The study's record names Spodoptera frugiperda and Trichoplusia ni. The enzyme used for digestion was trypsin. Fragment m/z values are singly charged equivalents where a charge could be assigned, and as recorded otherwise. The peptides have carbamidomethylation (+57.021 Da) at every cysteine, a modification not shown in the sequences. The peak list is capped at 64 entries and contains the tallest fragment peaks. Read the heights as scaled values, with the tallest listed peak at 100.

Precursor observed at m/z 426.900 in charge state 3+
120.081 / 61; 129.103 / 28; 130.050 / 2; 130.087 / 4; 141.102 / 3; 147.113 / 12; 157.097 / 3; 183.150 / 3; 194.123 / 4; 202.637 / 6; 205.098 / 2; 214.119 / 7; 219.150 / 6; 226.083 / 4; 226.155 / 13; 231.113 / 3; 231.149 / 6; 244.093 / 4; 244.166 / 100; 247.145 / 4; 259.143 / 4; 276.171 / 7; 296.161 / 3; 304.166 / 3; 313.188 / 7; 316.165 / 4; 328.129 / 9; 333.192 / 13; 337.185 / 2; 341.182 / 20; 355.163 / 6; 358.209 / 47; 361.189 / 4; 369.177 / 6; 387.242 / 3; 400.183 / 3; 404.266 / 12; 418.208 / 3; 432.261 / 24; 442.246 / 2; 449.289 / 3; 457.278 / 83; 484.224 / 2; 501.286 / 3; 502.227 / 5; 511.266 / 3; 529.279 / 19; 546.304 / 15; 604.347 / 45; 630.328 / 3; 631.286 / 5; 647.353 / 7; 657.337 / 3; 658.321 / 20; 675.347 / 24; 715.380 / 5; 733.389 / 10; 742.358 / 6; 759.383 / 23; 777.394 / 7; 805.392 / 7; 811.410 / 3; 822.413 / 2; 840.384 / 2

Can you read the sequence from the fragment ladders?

A neutral mass of 1277.678 Da follows from the precursor at m/z 426.900 with charge 3+.

y ions, from the C-terminus, starting at water plus a proton (19.018):
y1 147.113: +128.095 = K
y2 244.166: +97.053 = P
y3 358.209: +114.043 = N
y4 457.278: +99.069 = V
y5 604.347: +147.069 = F
y6 733.389: +129.042 = E
Step from the final y ion to the whole peptide (MH+): 545.30 = a stretch of undetermined residues

b fragments, read from the N-terminus, starting with one proton (1.007):
b2 276.171: +275.164 = a gap that fits F + K (order open)
b3 333.192: +57.021 = G
b4 432.261: +99.069 = V
b5 546.304: +114.043 = N
b6 675.347: +129.043 = E
b7 822.413: +147.066 = F

That gives [275.164 Da]GVNEFVNPK; these steps do not settle the rest.

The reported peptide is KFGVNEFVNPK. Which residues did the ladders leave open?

The gap of 275.164 is KF, calculated 275.163.
Total: 1277.677 Da calculated, 1277.678 Da from the precursor.

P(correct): 99%
Interpreted peaks:
244.166  y_2
457.278  y_4
120.081  imm(F)
358.209  y_3
604.347  y_5
129.103  y_1-H2O
675.347  b_6
432.261  b_4
658.321  b_6-NH3
341.182  y_3-NH3
529.279  b_5-NH3
546.304  b_5
333.192  b_3
226.155  y_2-H2O
404.266  a_4
147.113  y_1
733.389  y_6
276.171  b_2
214.119  internal VN
805.392  b_7-NH3
647.353  a_6
219.150  internal FV-CO
715.380  y_6-H2O
244.093  internal NE
226.083  internal NE-H2O
247.145  internal FV
259.143  b_2-NH3
361.189  internal FVN
316.165  b_3-NH3
130.087  y_1-NH3
157.097  internal GV
400.183  internal GVNE
657.337  b_6-H2O
304.166  internal FGV
418.208  internal FGVN
822.413  b_7
205.098  internal FG